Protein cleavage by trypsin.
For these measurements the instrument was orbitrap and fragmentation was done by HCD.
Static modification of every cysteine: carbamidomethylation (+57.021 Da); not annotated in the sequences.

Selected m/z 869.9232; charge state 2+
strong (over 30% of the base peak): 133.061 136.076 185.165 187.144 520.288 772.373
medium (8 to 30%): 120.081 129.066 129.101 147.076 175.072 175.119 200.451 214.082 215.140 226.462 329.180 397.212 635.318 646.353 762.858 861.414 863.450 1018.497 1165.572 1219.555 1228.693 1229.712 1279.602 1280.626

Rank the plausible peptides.
- TLNMNFFVHDPFTR: 99%

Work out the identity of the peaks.
120.081 → immonium F
175.119 → y1
187.144 → a2
215.140 → b2
329.180 → b3
520.288 → y4
635.318 → y5
762.858 → y12++
772.373 → y6
861.414 → parent-NH3++
1018.497 → y8
1165.572 → y9
1219.555 → b10
1279.602 → y10

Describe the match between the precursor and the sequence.
The m/z should be 869.9221 in theory, so the error is +1.2 ppm.

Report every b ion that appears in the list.
b2, b3 and b10.

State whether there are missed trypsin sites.
There are none.

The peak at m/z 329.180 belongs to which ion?
m/z 329.180: b3, the first 3 residues (TLN), charge 1+.